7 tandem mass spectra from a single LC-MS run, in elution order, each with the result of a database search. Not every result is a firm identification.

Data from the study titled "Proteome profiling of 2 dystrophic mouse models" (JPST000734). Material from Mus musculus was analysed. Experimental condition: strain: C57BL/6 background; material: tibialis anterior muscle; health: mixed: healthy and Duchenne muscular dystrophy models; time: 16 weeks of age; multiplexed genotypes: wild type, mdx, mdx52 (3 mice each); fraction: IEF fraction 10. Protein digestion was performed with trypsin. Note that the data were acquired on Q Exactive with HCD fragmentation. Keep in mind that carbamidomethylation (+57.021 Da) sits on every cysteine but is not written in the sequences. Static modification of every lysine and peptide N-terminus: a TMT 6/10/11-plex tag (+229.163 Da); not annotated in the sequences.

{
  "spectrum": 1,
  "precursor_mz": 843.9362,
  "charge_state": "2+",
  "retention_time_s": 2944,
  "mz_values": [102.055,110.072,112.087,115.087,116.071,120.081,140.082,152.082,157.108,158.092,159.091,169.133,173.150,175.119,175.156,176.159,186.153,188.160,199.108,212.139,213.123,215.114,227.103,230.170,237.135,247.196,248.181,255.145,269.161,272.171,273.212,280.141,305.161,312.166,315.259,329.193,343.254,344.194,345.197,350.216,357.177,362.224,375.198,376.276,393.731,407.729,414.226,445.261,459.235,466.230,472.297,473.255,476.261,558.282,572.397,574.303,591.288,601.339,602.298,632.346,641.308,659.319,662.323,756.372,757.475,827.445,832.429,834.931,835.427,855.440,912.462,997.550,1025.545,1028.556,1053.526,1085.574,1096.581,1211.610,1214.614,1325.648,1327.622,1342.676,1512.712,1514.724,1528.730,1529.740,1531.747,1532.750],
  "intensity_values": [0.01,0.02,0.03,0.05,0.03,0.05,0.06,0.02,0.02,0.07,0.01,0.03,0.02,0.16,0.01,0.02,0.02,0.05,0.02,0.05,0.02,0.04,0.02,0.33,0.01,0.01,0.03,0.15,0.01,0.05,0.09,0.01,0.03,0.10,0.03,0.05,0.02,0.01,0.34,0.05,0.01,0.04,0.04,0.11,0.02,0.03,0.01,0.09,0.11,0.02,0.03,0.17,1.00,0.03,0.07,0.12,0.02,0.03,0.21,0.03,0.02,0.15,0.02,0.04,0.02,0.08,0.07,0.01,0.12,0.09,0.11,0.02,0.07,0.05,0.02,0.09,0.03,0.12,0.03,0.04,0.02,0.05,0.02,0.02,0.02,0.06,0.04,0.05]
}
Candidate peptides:
1. DQEGPVGLADFGPR - near certain, 99%
Peak labels:
| m/z | ion |
|---|---|
| 476.261 | y4 |
| 345.197 | b1 |
| 230.170 | whole tag |
| 602.298 | b3 |
| 473.255 | b2 |
| 175.119 | y1 |
| 659.319 | b4 |
| 255.145 | y2-NH3 |
| 574.303 | a3 |
| 835.427 | precursor-NH3(2+) |
| 1211.610 | b10 |
| 459.235 | y4-NH3 |
| 912.462 | b7 |
| 312.166 | y3-NH3 |
| 855.440 | b6 |
| 445.261 | a2 |
| 1085.574 | y11 |
| 827.445 | a6 |
| 158.092 | y1-NH3 |
| 832.429 | y8 |
| 1025.545 | b8 |
| 120.081 | imm F |
| 1342.676 | y13 |
| 329.193 | y3 |
| 1028.556 | y10 |
| 272.171 | y2 |
| 1325.648 | y13-NH3 |
| 756.372 | b5 |
| 112.087 | imm R-NH3 |
| 1096.581 | b9 |
| 1214.614 | y12 |
| 591.288 | y5 |
| 157.108 | y1-H2O |
| 997.550 | a8 |
| 662.323 | y6 |
| 641.308 | b4-H2O |
| 834.931 | precursor-H2O(2+) |
| 357.177 | internal-GLAD |
| 102.055 | imm E |

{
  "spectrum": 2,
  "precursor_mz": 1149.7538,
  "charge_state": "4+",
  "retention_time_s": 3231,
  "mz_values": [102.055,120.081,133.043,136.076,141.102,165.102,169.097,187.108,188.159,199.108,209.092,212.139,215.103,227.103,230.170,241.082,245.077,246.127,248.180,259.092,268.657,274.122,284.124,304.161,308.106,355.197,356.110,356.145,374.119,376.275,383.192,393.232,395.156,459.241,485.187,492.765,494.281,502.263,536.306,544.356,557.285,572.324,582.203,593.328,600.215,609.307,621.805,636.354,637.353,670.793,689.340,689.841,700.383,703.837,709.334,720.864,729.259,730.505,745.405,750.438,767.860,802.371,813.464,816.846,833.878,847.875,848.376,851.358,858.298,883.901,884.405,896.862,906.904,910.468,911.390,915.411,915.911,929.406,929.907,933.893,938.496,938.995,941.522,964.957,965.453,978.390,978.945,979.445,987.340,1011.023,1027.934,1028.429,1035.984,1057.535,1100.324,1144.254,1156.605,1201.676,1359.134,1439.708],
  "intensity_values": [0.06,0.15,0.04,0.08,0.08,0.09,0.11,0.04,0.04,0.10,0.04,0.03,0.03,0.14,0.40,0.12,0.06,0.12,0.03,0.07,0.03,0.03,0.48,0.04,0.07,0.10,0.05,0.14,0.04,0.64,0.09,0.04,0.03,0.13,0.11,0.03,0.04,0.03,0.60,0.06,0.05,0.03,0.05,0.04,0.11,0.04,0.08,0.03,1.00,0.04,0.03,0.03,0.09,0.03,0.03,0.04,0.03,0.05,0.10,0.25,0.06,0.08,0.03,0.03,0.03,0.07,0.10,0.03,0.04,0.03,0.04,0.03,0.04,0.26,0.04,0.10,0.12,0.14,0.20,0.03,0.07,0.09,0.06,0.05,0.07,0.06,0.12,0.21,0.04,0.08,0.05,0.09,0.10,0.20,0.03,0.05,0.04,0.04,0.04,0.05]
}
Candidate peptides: unidentified

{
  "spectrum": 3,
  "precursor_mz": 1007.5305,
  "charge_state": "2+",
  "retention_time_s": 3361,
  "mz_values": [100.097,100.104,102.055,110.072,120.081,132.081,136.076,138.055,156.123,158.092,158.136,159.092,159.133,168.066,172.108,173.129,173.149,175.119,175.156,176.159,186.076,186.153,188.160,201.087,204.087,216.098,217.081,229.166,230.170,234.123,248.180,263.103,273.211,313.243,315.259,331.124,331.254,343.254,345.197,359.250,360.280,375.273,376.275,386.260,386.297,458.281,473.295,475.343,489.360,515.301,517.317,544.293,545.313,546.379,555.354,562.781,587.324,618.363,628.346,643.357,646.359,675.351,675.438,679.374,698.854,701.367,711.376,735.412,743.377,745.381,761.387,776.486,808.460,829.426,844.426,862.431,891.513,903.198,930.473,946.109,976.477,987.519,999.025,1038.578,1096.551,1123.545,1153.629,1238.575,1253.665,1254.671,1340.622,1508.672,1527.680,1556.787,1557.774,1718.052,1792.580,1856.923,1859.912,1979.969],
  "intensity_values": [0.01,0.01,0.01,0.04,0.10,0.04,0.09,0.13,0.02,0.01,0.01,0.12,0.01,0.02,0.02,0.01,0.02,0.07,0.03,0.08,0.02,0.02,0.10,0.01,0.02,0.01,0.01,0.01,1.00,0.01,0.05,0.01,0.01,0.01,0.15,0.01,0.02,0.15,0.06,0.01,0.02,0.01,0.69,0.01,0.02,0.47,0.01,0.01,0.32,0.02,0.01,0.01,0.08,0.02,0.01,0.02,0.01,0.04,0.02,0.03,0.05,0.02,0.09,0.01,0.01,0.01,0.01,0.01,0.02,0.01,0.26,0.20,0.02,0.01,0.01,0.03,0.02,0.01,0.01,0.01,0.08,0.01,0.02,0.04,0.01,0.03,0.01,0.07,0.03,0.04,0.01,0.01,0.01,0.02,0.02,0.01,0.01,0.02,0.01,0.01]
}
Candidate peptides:
1. LDSTDTNFDTWIK - near certain, 99%
Peak labels:
| m/z | ion |
|---|---|
| 230.170 | whole tag |
| 376.275 | y1 |
| 458.281 | b2 |
| 489.360 | y2 |
| 761.387 | b5 |
| 776.486 | y4 |
| 343.254 | b1 |
| 315.259 | a1 |
| 159.092 | imm W |
| 120.081 | imm F |
| 675.438 | y3 |
| 976.477 | b7 |
| 545.313 | b3 |
| 1238.575 | b9 |
| 646.359 | b4 |
| 1038.578 | y6 |
| 1254.671 | y8 13C |
| 618.363 | a4 |
| 1253.665 | y8 |
| 862.431 | b6 |
| 1123.545 | b8 |
| 743.377 | b5-H2O |
| 891.513 | y5 |
| 999.025 | precursor-NH3(2+) |
| 628.346 | b4-H2O |
| 1556.787 | y11 |
| 263.103 | internal-FD |
| 217.081 | internal-TD |
| 1508.672 | b11-NH3 |
| 844.426 | b6-H2O |
| 517.317 | a3 |
| 359.250 | y1-NH3 |
| 216.098 | internal-TN |
| 331.124 | internal-DTN |

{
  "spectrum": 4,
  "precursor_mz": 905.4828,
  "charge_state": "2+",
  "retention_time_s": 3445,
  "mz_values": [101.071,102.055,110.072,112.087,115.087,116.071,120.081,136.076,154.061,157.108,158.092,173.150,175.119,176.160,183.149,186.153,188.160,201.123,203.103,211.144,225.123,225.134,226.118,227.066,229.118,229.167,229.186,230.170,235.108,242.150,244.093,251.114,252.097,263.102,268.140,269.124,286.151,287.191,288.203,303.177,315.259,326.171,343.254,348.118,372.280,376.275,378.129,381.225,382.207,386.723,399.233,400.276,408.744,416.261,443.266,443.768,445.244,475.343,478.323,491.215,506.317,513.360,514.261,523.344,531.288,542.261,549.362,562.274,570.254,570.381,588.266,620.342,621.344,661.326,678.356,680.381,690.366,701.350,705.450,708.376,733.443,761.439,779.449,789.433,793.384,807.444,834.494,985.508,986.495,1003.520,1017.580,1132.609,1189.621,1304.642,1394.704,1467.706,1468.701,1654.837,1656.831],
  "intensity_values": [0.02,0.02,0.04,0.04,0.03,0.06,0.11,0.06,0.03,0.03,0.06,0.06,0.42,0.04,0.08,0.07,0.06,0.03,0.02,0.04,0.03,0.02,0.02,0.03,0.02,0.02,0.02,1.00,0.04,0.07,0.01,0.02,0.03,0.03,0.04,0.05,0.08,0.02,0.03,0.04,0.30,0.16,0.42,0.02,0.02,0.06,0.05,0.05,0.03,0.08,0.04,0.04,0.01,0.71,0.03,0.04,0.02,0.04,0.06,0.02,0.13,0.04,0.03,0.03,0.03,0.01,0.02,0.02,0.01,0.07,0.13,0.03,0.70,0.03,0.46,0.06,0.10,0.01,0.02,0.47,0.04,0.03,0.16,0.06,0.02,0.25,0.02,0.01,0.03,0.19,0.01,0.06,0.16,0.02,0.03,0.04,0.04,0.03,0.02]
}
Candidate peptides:
1. LYDSVPIDFDLQR - near certain, 99%
Peak labels:
| m/z | ion |
|---|---|
| 230.170 | whole tag |
| 416.261 | y3 |
| 621.344 | b3 |
| 708.376 | b4 |
| 678.356 | y5 |
| 343.254 | b1 |
| 175.119 | y1 |
| 315.259 | a1 |
| 807.444 | b5 |
| 1003.520 | y8 |
| 326.171 | internal-PID |
| 779.449 | a5 |
| 1189.621 | y10 |
| 506.317 | b2 |
| 588.266 | internal-PIDFD |
| 120.081 | imm F |
| 690.366 | b4-H2O |
| 183.149 | internal-PI-CO |
| 286.151 | y2-NH3 |
| 242.150 | internal-LQ |
| 478.323 | a2 |
| 1132.609 | b8 |
| 789.433 | b5-H2O |
| 158.092 | y1-NH3 |
| 136.076 | imm Y |
| 680.381 | a4 |
| 378.129 | internal-DFD |
| 1468.701 | y12 13C |
| 235.108 | internal-DF-CO |
| 211.144 | internal-PI |
| 399.233 | y3-NH3 |
| 112.087 | imm R-NH3 |
| 1467.706 | y12 |
| 303.177 | y2 |
| 661.326 | y5-NH3 |
| 263.102 | internal-DF |
| 201.123 | internal-ID-CO |
| 514.261 | y4-NH3 |
| 157.108 | y1-H2O |
| 531.288 | y4 |
| 986.495 | y8-NH3 |
| 1394.704 | b10 |
| 793.384 | y6 |
| 1304.642 | y11 |
| 229.118 | internal-ID |
| 491.215 | internal-IDFD |
| 101.071 | imm Q |
| 1017.580 | b7 |
| 701.350 | internal-PIDFDL |
| 985.508 | y8-H2O |

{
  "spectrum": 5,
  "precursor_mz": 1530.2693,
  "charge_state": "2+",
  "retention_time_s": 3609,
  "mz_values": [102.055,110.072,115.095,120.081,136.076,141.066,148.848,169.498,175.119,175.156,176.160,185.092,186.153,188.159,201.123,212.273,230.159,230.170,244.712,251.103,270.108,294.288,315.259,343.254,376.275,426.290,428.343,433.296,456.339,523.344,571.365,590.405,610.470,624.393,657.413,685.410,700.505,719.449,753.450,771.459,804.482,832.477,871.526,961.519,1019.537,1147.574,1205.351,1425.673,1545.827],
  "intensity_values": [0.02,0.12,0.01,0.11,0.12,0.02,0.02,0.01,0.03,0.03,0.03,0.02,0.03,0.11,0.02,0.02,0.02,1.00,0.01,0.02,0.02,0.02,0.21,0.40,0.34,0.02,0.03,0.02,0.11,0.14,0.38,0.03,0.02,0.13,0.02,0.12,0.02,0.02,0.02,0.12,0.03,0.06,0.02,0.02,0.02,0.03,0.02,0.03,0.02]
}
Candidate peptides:
1. LIDNFEGEYDYVTNEGTVFTFK - near certain, 99%
Peak labels:
| m/z | ion |
|---|---|
| 230.170 | whole tag |
| 343.254 | b1 |
| 571.365 | b3 |
| 376.275 | y1 |
| 315.259 | a1 |
| 523.344 | y2 |
| 624.393 | y3 |
| 136.076 | imm Y |
| 685.410 | b4 |
| 771.459 | y4 |
| 120.081 | imm F |
| 456.339 | b2 |
| 832.477 | b5 |
| 1425.673 | b10 |
| 804.482 | a5 |
| 428.343 | a2 |
| 1147.574 | b8 |
| 961.519 | b6 |
| 657.413 | a4 |
| 201.123 | internal-VT |
| 753.450 | y4-H2O |
| 102.055 | imm E |

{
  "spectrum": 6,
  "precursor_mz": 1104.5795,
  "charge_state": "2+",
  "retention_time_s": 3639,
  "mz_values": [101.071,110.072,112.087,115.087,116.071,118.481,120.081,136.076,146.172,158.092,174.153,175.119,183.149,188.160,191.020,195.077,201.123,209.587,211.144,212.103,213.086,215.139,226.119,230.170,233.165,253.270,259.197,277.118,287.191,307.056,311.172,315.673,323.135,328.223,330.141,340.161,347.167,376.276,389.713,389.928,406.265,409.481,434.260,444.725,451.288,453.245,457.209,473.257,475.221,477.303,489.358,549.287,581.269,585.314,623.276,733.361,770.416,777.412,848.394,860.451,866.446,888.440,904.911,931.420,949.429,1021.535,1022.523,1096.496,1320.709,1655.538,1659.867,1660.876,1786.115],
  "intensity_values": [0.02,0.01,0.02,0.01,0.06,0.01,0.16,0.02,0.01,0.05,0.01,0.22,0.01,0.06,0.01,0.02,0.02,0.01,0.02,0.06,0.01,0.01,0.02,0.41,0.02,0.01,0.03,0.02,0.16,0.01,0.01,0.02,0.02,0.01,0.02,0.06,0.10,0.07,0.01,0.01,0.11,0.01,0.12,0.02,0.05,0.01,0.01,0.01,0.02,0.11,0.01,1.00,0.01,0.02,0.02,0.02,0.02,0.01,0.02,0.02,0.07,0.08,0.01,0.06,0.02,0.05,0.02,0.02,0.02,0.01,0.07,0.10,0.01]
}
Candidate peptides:
1. GFDPNQISVATLLFEGDR - very likely, 90%
Peak labels:
| m/z | ion |
|---|---|
| 549.287 | b3 |
| 230.170 | whole tag |
| 175.119 | y1 |
| 120.081 | imm F |
| 287.191 | b1 |
| 434.260 | b2 |
| 406.265 | a2 |
| 1660.876 | y15 13C |
| 347.167 | y3 |
| 888.440 | b6 |
| 1659.867 | y15 |
| 340.161 | internal-PNQ |
| 212.103 | internal-PN |
| 158.092 | y1-NH3 |
| 1021.535 | y9 |
| 259.197 | a1 |
| 860.451 | a6 |
| 623.276 | y5 |
| 201.123 | internal-IS |
| 277.118 | internal-FE |
| 1320.709 | y12 |
| 101.071 | imm Q |
| 112.087 | imm R-NH3 |
| 330.141 | y3-NH3 |
| 213.086 | internal-DP |
| 453.245 | internal-PNQI |
| 215.139 | internal-TL |
| 328.223 | internal-TLL |

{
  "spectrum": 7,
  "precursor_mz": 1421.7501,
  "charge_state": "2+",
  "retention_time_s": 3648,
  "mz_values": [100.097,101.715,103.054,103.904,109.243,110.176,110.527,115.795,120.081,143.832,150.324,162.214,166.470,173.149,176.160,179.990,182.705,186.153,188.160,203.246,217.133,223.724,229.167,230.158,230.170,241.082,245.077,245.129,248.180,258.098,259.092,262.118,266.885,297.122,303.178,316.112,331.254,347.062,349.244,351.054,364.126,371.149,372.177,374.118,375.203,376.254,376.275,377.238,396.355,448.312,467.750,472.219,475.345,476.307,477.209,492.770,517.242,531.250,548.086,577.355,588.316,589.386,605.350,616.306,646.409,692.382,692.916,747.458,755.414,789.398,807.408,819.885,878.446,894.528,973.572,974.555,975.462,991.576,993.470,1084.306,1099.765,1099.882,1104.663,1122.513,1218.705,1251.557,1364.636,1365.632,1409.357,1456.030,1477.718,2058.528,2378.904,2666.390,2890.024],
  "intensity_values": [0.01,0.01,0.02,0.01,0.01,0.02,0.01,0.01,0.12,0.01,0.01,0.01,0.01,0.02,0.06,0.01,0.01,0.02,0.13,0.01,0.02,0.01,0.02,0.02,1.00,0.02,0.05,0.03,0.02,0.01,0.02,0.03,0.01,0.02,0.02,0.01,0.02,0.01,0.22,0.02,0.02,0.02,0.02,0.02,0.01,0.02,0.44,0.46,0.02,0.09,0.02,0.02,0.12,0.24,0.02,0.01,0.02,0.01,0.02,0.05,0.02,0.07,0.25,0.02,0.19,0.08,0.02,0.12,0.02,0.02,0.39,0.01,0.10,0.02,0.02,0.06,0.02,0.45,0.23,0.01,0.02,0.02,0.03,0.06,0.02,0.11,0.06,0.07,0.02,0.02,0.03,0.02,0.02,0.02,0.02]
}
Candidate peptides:
1. FVESDADEELLFNIPFTGNVK - near certain, 99%
Peak labels:
| m/z | ion |
|---|---|
| 230.170 | whole tag |
| 377.238 | b1 |
| 991.576 | y7 |
| 376.275 | y1 |
| 807.408 | b5 |
| 605.350 | b3 |
| 476.307 | b2 |
| 993.470 | b7 |
| 349.244 | a1 |
| 646.409 | y4 |
| 747.458 | y5 |
| 120.081 | imm F |
| 475.345 | y2 |
| 1251.557 | b9 |
| 878.446 | b6 |
| 448.312 | a2 |
| 692.382 | b4 |
| 589.386 | y3 |
| 1365.632 | b10 13C |
| 1364.636 | b10 |
| 1122.513 | b8 |
| 974.555 | y7-NH3 |
| 245.077 | internal-DE |
| 577.355 | a3 |
| 1477.718 | b11 |
| 245.129 | internal-PF |
| 1104.663 | y8 |
| 262.118 | internal-FN |
| 241.082 | internal-EE-H2O |
| 517.242 | internal-PFTGN |
| 217.133 | internal-PF-CO |
| 894.528 | y6 |
| 973.572 | y7-H2O |
| 374.118 | internal-DEE |
| 975.462 | b7-H2O |
| 789.398 | b5-H2O |
| 616.306 | internal-PFTGNV |
| 259.092 | internal-EE |
| 1218.705 | y9 |
| 372.177 | internal-EEL |
| 375.203 | internal-LFN |
| 316.112 | internal-ADE |